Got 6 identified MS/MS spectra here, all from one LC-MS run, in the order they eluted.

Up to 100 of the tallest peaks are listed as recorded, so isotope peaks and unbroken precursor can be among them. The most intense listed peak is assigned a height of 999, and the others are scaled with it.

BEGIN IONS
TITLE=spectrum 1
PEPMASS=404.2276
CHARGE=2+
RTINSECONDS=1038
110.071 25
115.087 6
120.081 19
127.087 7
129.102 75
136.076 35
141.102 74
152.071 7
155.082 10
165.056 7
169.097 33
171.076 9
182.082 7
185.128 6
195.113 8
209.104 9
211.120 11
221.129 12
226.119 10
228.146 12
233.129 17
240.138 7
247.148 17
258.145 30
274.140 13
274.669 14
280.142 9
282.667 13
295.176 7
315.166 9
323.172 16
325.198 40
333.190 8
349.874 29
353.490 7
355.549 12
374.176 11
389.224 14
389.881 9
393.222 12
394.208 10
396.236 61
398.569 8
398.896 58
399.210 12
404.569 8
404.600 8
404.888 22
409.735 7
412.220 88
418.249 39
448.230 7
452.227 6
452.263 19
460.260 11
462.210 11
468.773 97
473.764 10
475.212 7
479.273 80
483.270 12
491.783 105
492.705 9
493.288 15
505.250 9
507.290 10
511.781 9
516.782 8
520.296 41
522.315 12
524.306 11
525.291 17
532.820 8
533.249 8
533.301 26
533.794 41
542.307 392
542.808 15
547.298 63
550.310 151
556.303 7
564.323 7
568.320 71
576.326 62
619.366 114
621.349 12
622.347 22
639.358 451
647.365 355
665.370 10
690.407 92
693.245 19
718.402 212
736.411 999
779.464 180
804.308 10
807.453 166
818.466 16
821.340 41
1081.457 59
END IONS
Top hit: APARPGPAA - 99%
Modified residues: none; Formula: C35H58N12O10; Organism: Homo sapiens
What each peak is: 127.087 [internal PG-CO], 141.102 [a2], 155.082 [internal PG], 169.097 [b2], 226.119 [internal GPA], 228.146 [internal AR], 247.148 [b5²⁺], 258.145 [y3], 315.166 [y4], 323.172 [internal PGPA], 325.198 [internal PAR], 396.236 [b4], 412.220 [y5], 479.273 [internal PARPG], 493.288 [b5], 522.315 [a6], 550.310 [b6], 568.320 [y6], 576.326 [internal PARPGP], 619.366 [a7], 639.358 [y7], 647.365 [b7], 690.407 [a8], 718.402 [b8], 736.411 [y8], 807.453 [precursor]

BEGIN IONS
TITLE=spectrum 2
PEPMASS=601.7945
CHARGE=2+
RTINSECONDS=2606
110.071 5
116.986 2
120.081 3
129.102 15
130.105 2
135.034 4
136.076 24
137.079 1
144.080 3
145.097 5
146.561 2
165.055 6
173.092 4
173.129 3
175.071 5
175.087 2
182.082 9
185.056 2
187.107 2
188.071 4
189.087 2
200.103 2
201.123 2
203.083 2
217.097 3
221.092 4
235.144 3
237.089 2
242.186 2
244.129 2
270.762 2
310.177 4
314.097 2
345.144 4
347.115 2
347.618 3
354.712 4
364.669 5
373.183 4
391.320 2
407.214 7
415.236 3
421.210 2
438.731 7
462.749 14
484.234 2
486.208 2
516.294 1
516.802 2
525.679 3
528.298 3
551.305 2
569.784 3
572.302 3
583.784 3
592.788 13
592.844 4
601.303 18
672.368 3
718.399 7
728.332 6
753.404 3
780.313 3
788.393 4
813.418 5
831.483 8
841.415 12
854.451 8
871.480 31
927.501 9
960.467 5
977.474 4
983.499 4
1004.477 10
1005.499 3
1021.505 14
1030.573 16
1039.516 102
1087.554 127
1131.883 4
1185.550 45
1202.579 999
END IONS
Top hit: DSETRRLYY - 90%
Modified residues: none; Formula: C52H79N15O18; Organism: Homo sapiens
What each peak is: 136.076 [imm Y], 137.079 [imm Y iso1], 175.071 [a2], 182.082 [y1], 185.056 [b2-H2O], 314.097 [b3-H2O], 345.144 [y2], 364.669 [b6-NH3²⁺], 373.183 [b6²⁺], 421.210 [b7-NH3²⁺], 592.788 [precursor-H2O²⁺], 728.332 [b6-NH3], 753.404 [y5-NH3], 841.415 [b7-NH3], 854.451 [y6-NH3], 871.480 [y6], 983.499 [y7-NH3], 1004.477 [b8-NH3], 1021.505 [b8], 1087.554 [y8], 1202.579 [precursor]
Probably co-isolated: TAAQITQRKW (2+), giving 173.092 [b2], 244.129 [b3], 718.399 [y5], 831.483 [y6], 1030.573 [y8]

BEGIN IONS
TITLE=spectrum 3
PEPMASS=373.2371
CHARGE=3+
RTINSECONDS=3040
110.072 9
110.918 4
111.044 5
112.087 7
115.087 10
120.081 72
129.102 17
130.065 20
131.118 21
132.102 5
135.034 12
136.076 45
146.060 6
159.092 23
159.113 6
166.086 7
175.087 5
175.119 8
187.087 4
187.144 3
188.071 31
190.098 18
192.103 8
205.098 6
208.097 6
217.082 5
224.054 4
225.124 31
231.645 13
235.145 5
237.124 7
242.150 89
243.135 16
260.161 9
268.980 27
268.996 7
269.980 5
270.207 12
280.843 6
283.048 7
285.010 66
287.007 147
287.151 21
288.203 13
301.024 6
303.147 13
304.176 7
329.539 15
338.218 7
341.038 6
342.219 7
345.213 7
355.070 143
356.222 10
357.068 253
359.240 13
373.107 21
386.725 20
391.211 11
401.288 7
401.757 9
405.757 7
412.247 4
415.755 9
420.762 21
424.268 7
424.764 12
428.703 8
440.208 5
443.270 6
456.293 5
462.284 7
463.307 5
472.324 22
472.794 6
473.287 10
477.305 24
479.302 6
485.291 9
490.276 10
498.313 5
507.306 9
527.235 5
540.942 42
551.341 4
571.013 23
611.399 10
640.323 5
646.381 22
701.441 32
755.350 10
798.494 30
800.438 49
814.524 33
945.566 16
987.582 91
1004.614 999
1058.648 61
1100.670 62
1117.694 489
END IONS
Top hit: FRSVRAIRI - 90%
Modified residues: none; Formula: C50H88N18O11; Organism: Homo sapiens
What each peak is: 112.087 [imm R-NH3], 120.081 [imm F], 132.102 [y1], 287.151 [b2-NH3], 288.203 [y2], 304.176 [b2], 391.211 [b3], 401.288 [y3], 415.755 [b7²⁺], 462.284 [a4], 472.324 [y4], 477.305 [y8-NH3²⁺], 485.291 [b8-NH3²⁺], 490.276 [b4], 611.399 [y5-NH3], 646.381 [b5], 814.524 [y7], 1117.694 [precursor]

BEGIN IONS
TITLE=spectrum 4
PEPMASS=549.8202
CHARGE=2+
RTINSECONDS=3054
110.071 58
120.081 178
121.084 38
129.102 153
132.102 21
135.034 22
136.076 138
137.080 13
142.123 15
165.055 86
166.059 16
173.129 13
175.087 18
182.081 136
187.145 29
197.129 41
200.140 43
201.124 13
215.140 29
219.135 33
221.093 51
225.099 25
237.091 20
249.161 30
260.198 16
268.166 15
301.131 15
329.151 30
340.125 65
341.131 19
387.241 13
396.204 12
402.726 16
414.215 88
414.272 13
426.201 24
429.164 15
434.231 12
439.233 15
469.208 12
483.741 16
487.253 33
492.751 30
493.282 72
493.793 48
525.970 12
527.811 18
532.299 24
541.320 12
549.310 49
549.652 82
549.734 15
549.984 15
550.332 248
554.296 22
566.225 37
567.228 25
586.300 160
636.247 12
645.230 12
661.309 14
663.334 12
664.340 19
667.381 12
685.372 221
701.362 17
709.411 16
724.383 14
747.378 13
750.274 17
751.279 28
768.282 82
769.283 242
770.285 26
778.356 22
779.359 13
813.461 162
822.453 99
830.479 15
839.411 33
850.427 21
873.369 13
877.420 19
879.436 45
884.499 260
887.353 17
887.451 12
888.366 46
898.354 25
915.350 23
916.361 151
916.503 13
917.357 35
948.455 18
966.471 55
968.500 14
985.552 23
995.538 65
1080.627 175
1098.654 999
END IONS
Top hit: LTAKVFRTY - 99%
Modified residues: none; Formula: C52H83N13O13
What each peak is: 120.081 [imm F], 121.084 [imm F iso1], 136.076 [imm Y], 137.080 [imm Y iso1], 182.081 [y1], 187.145 [a2], 197.129 [b2-H2O], 215.140 [b2], 268.166 [b3-H2O], 414.272 [b4], 439.233 [y3], 493.282 [y8²⁺], 586.300 [y4], 685.372 [y5], 813.461 [y6], 884.499 [y7], 985.552 [y8]
Probably co-isolated: HSDPESDFY (2+), giving 225.099 [b2], 329.151 [y2], 340.125 [b3], 566.225 [b5], 768.282 [b7], 915.350 [b8]

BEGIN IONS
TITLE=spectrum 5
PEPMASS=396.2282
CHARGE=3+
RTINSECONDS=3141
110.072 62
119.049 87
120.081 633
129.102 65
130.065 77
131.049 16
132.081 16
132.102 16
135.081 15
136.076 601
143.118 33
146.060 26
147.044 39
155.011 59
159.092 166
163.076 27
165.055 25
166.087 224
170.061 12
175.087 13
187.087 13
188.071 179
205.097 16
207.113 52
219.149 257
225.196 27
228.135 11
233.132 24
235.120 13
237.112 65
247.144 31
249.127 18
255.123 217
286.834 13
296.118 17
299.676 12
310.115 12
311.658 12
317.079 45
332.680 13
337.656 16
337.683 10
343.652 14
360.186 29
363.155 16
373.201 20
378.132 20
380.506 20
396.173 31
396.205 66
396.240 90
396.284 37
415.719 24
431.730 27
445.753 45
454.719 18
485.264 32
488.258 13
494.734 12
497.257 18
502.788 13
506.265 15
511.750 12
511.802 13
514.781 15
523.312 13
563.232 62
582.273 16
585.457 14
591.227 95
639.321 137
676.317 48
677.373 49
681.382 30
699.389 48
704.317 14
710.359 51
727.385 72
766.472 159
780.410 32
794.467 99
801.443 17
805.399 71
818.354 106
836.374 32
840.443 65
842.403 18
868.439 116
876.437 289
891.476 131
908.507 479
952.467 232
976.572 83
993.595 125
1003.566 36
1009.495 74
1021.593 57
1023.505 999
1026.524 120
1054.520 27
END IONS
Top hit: KTRHTGINLF - 98%
Modified residues: none; Formula: C53H87N17O14; Organism: Homo sapiens
What each peak is: 110.072 [imm H], 120.081 [imm F], 166.087 [y1], 332.680 [b6-NH3²⁺], 445.753 [b8-H2O²⁺], 502.788 [b9-NH3²⁺], 523.312 [b4], 681.382 [b6], 766.472 [a7], 794.467 [b7], 891.476 [b8-NH3], 908.507 [b8], 993.595 [a9], 1021.593 [b9]

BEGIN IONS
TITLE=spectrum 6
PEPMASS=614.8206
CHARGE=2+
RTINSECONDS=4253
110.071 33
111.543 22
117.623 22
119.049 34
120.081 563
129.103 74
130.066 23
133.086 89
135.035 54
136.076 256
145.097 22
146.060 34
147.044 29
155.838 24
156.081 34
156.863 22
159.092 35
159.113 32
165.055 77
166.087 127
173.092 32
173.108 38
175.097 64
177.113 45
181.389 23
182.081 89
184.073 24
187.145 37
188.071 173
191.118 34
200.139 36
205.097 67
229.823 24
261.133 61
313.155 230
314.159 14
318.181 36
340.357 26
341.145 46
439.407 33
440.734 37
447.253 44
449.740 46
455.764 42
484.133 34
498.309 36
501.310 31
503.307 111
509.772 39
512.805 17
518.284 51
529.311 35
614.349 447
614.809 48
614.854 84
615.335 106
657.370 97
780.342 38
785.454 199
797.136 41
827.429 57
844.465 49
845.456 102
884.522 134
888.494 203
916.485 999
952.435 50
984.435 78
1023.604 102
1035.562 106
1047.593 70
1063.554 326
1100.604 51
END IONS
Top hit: VSSRVQSTAFF - 99%
Modified residues: none; Formula: C55H85N15O17; Organism: Homo sapiens
What each peak is: 120.081 [imm F], 145.097 [internal TA-CO], 159.113 [a2], 166.087 [y1], 173.092 [internal TA], 313.155 [y2], 314.159 [y2 iso1], 449.740 [b9-H2O²⁺], 529.311 [b5], 657.370 [b6], 845.456 [b8], 888.494 [a9], 916.485 [b9], 1035.562 [a10], 1063.554 [b10]

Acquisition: The sample was taken from Homo sapiens. Frozen tumour tissue was homogenised and lysed in CHAPS. MHC I complexes were immunoprecipitated with W6/32, eluted with acid and peptides desalted on C18 stage tips. Runs used a nanoLC Aurora 25 cm C18 column with a 106 min gradient on an Orbitrap Ascend in DDA mode. Conditions of this sample: material: primary tumor tissue (colon); clinical group: colorectal adenocarcinoma; extract: HLA class I peptides (W6/32 immunoprecipitation). The experiment did not involve protease digestion of the sample. Mass spectrometer used: Orbitrap Ascend.